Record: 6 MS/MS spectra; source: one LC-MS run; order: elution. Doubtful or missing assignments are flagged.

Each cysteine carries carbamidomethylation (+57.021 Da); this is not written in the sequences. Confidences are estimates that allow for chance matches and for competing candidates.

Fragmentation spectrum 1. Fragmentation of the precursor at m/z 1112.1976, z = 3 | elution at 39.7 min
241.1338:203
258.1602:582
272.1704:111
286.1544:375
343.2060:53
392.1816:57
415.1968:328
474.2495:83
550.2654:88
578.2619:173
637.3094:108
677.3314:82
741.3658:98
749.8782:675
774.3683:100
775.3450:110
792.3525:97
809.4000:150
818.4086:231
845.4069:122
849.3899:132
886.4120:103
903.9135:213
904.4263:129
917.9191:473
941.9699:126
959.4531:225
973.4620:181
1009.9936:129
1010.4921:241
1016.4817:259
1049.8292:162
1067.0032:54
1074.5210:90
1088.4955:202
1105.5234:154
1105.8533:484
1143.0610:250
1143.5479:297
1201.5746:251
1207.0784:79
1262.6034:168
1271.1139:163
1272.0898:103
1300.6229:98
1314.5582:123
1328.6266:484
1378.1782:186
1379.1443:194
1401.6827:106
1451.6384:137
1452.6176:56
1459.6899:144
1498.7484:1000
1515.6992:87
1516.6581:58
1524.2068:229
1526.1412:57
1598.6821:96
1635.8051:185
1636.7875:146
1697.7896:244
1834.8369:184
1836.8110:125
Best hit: WVEYVDQQHEHFVHPTVIENAHYMAPR with an M+2 precursor (confidence 99%)
Peaks accounted for:
a2: 258.1602
y2: 272.1704
b2: 286.1544
y3: 343.2060
VEY internal: 392.1816
b3: 415.1968
y4: 474.2495
a4: 550.2654
b4: 578.2619
y5: 637.3094
b5: 677.3314
y13-NH3^2: 741.3658
y13^2: 749.8782
y6: 774.3683
b6: 792.3525
y14-H2O^2: 809.4000
y14^2: 818.4086
y7: 845.4069
b13^2: 849.3899
b14^2: 917.9191
y8: 959.4531
y24^3: 973.4620
y17^2: 1009.9936
y17^2 13C: 1010.4921
y25^3: 1016.4817
y18^2: 1074.5210
y9: 1088.4955
p-H2O^3: 1105.5234
p-NH3^3: 1105.8533
y19^2: 1143.0610
y10: 1201.5746
y20^2: 1207.0784
y21-NH3^2: 1262.6034
y21^2: 1271.1139
y11: 1300.6229
b10: 1314.5582
y22^2: 1328.6266
y23^2: 1378.1782
y12: 1401.6827
b11: 1451.6384
y24^2: 1459.6899
y13: 1498.7484
y25-NH3^2: 1515.6992
y25^2: 1524.2068
b12: 1598.6821
y14: 1635.8051
b13: 1697.7896
b14: 1834.8369

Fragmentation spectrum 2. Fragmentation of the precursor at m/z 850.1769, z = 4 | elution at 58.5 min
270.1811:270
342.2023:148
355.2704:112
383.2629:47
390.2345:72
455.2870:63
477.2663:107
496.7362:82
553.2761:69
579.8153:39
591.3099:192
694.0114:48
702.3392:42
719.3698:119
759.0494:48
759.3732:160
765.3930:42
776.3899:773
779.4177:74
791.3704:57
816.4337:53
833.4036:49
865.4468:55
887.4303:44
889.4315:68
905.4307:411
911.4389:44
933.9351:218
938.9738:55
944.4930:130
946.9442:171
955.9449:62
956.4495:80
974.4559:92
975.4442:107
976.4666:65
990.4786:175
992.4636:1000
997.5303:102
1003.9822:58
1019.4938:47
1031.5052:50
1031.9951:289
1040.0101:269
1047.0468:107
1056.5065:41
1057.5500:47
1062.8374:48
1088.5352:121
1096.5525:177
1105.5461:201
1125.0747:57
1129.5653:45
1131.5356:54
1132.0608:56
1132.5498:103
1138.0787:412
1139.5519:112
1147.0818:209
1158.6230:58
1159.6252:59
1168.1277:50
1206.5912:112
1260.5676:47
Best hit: VIGLN(+0.98)GNIGEERPHEIFSDLTISEGQNSGSVK (confidence 30%); or VIGLNGN(+0.98)IGEERPHEIFSDLTISEGQNSGSVK (confidence 5%)
Peaks accounted for (top candidate):
b3: 270.1811
a4: 355.2704
b4: 383.2629
y4: 390.2345
y5: 477.2663
y10^2: 496.7362
y11^2: 553.2761
y6: 591.3099
y7-NH3: 702.3392
y7: 719.3698
y8: 776.3899
b16^2: 865.4468
y9: 905.4307
b17^2: 938.9738
y10-H2O: 974.4559
y10-NH3: 975.4442
y10: 992.4636
b19-NH3^2: 1031.5052
b19^2: 1040.0101
b20^2: 1096.5525
y11: 1105.5461
b21-H2O^2: 1138.0787
b21^2: 1147.0818
y12: 1206.5912

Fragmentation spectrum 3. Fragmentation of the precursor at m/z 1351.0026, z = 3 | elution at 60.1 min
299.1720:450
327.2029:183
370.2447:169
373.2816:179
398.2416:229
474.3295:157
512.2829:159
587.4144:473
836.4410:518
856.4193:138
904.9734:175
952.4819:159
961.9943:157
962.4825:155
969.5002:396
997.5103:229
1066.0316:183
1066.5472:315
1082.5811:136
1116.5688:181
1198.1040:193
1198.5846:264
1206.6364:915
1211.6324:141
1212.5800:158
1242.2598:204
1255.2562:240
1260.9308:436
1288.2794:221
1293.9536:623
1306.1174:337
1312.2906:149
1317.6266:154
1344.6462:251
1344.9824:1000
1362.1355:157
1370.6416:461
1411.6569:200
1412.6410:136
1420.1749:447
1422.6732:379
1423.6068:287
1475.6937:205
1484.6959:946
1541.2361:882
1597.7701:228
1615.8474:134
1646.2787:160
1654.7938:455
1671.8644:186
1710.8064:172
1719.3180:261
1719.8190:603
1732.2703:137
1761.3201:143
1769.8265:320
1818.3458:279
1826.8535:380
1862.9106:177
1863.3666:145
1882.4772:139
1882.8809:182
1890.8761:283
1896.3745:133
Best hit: VAVGANTENLIEVESEYTHANHPRPDGFGENDLTLLK with an M+1 precursor (confidence 99%)
Peaks accounted for:
AVGA internal: 299.1720
b4: 327.2029
a5: 370.2447
y3: 373.2816
b5: 398.2416
y4: 474.3295
b6: 512.2829
y5: 587.4144
y15^2: 836.4410
b9: 856.4193
y16^2: 904.9734
b10-NH3: 952.4819
y17^2: 961.9943
b10: 969.5002
y18^2: 997.5103
y19^2: 1066.0316
b11: 1082.5811
y20^2: 1116.5688
y21^2: 1198.1040
y11: 1206.6364
b12: 1211.6324
y23^2: 1306.1174
p-H2O^3: 1344.6462
p-NH3^3: 1344.9824
y24-NH3^2: 1362.1355
y24^2: 1370.6416
y25-NH3^2: 1411.6569
y25^2: 1420.1749
b26^2: 1422.6732
y26-H2O^2: 1475.6937
y26^2: 1484.6959
y27^2: 1541.2361
y28^2: 1597.7701
y29-NH3^2: 1646.2787
y29^2: 1654.7938
y15: 1671.8644
y30-NH3^2: 1710.8064
y30^2: 1719.3180
y30^2 13C: 1719.8190
b32^2: 1732.2703
y31-NH3^2: 1761.3201
y31^2: 1769.8265
y32-NH3^2: 1818.3458
y32^2: 1826.8535
y34^2: 1890.8761

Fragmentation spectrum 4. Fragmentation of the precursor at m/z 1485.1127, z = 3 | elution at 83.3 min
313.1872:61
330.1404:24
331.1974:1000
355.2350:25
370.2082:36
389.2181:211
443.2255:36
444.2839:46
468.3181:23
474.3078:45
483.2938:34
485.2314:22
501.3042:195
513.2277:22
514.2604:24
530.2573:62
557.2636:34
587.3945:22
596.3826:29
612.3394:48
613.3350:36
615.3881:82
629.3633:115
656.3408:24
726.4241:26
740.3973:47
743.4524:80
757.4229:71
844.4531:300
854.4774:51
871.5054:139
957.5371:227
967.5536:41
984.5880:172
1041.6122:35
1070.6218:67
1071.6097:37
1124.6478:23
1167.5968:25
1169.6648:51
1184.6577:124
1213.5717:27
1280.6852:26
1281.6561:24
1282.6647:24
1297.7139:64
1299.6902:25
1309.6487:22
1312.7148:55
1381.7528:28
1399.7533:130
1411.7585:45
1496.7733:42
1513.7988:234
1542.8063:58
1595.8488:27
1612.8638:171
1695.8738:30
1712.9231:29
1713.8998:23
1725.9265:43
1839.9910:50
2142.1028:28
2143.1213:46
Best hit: FQLILQQIGQQNMGLN(+0.98)QELLSSQNIVNSQNILSQQGLPSK with an M+1 precursor (confidence 45%); or FQLILQQIGQQNMGLNQELLSSQNIVNSQNILSQQGLPSK with an M+2 precursor (confidence 15%); or FQLILQQIGQQNMGLNQELLSSQ(+0.98)NIVNSQNILSQQGLPSK with an M+1 precursor (confidence 10%); or FQLILQQIGQQNMGLNQ(+0.98)ELLSSQNIVNSQNILSQQGLPSK with an M+1 precursor (confidence 10%)
Peaks accounted for (top candidate):
y3-H2O: 313.1872
SQN internal: 330.1404
y3: 331.1974
QLI internal: 355.2350
y7-H2O^2: 370.2082
b3: 389.2181
SQNI internal: 443.2255
y4: 444.2839
QLIL internal: 468.3181
y5-H2O: 483.2938
y5: 501.3042
a5: 587.3945
y6-NH3: 612.3394
b5: 615.3881
y6: 629.3633
b6-NH3: 726.4241
y7-NH3: 740.3973
b6: 743.4524
y7: 757.4229
y8: 844.4531
b7-NH3: 854.4774
b7: 871.5054
y9: 957.5371
b8-NH3: 967.5536
b8: 984.5880
b9: 1041.6122
y10: 1070.6218
b10: 1169.6648
y11: 1184.6577
b11-NH3: 1280.6852
b11: 1297.7139
y12: 1312.7148
y13-H2O: 1381.7528
y13: 1399.7533
b12: 1411.7585
y14-NH3: 1496.7733
y14: 1513.7988
b13: 1542.8063
y15-NH3: 1595.8488
y15: 1612.8638
b15-NH3: 1695.8738
b15: 1712.9231
y16: 1725.9265
y17: 1839.9910
y20: 2142.1028
y20 13C: 2143.1213

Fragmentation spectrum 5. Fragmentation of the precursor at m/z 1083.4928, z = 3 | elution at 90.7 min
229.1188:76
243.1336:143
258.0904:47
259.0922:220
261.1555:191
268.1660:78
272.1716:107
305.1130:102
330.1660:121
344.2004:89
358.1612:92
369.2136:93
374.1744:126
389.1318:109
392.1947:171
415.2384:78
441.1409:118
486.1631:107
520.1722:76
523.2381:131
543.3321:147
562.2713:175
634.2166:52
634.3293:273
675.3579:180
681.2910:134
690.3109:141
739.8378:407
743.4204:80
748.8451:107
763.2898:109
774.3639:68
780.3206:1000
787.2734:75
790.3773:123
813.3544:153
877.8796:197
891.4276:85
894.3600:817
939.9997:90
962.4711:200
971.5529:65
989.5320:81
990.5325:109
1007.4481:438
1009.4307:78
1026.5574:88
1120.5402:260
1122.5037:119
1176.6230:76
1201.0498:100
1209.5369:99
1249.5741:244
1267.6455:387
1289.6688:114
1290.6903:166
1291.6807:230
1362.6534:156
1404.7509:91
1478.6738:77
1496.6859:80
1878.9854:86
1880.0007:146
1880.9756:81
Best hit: IVMAM(+15.99)IDTACSSTVEEMLELLNPCMMNK with an M+1 precursor (confidence 98%)
Peaks accounted for:
ID internal: 229.1188
LE internal: 243.1336
PC internal: 258.0904
EE internal: 259.0922
y2: 261.1555
IDT internal: 330.1660
b3: 344.2004
VEE internal: 358.1612
EML internal: 374.1744
PCM internal: 389.1318
y3: 392.1947
b4: 415.2384
PCMM internal: 520.1722
y4: 523.2381
b5: 562.2713
PCMMN internal: 634.2166
b6: 675.3579
y6-NH3: 763.2898
y6: 780.3206
b7: 790.3773
b8: 891.4276
y7: 894.3600
b9: 962.4711
y8: 1007.4481
y9: 1120.5402
b10: 1122.5037
b11: 1209.5369
y10: 1249.5741
y11: 1362.6534
b14-H2O: 1478.6738
b14: 1496.6859

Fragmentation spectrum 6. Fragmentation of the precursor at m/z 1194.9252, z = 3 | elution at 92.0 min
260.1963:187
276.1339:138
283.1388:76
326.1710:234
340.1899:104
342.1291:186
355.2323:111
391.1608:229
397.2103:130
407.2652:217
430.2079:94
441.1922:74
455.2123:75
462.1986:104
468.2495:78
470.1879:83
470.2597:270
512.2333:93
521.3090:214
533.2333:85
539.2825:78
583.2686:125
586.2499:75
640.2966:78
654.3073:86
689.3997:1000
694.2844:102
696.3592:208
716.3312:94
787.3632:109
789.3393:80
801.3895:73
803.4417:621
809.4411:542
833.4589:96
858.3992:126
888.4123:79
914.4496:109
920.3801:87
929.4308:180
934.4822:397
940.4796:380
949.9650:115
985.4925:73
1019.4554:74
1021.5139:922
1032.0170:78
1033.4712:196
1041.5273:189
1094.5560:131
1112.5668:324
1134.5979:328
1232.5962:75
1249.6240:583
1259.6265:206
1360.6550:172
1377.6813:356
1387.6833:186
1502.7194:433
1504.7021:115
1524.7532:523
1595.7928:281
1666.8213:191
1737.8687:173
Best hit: LLQDPEIMTAFQDP(+15.99)EVAAAFQDISMNPANFIK with an M+2 precursor (confidence 90%)
Peaks accounted for:
y2: 260.1963
FQ internal: 276.1339
NPA internal: 283.1388
DPE internal: 342.1291
b3: 355.2323
FQD internal: 391.1608
y3: 407.2652
PANF internal: 430.2079
DPEI internal: 455.2123
AFQD internal: 462.1986
QDPE internal: 470.1879
b4: 470.2597
y4: 521.3090
y6: 689.3997
b6: 696.3592
y7: 803.4417
b7: 809.4411
y8: 934.4822
b8: 940.4796
y9: 1021.5139
b9: 1041.5273
b10-H2O: 1094.5560
b10: 1112.5668
y10: 1134.5979
y11-NH3: 1232.5962
y11: 1249.6240
b11: 1259.6265
y12-NH3: 1360.6550
y12: 1377.6813
b12: 1387.6833
b13: 1502.7194
y13: 1524.7532
y14: 1595.7928
y15: 1666.8213
y16: 1737.8687

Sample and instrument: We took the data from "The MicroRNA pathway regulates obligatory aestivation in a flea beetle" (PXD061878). Taxon: Psylliodes chrysocephalus. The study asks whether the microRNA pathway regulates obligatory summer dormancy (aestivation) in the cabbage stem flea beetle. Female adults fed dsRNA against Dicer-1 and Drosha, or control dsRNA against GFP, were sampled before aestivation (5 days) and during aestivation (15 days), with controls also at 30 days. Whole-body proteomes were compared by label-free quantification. Experimental condition: material: whole body, adult females (pool of 4). Enzyme: trypsin. MS instrument: Q Exactive | fragmentation: HCD.